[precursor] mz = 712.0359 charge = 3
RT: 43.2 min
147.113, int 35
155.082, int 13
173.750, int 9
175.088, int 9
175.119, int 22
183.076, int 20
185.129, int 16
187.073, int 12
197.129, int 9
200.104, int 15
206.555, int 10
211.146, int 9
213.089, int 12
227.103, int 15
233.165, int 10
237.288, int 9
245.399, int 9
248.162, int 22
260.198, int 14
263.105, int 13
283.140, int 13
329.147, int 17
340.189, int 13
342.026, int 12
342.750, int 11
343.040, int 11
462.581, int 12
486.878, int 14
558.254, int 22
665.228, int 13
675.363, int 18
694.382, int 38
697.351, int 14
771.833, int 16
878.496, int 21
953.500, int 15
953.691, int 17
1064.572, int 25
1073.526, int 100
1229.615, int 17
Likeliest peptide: AQTQEAQEALGEALTDFALK
Assignment confidence: probable
Elemental formula: C92H148N24O34; Calculated mass: 2133.0590 Da; Precursor error: +12.6 ppm; Explained intensity: 31%; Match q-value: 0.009; Taxon: Cavia porcellus; Observed mass: 2133.086 Da; Order not fixed by the main ion series: A1-Q2, T3-E5, A6-L10, G11-E12, A13-L14, T15-A18
Fragment ions:
147.113	y1+
183.076	b2-NH3+
200.104	b2+
260.198	y2+
283.140	b3-H2O+
329.147	int(QEA)
558.254	b5+
694.382	y6+
878.496	y8+
1064.572	y10+

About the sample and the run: Organisms in this study: Rattus norvegicus and Cavia porcellus. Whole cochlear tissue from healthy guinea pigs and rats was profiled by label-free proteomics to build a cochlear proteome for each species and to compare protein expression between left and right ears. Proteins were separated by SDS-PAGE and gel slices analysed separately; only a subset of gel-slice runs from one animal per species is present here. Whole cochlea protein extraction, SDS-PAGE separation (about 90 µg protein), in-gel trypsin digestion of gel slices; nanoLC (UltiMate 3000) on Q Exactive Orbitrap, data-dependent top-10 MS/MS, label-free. Recorded for this sample: run type: fraction series; material: cochlea (whole tissue); health: healthy; extract: SDS-PAGE in-gel trypsin digest; fraction: gel slice 3. Digestion enzyme: trypsin. Acquired on Q Exactive with HCD.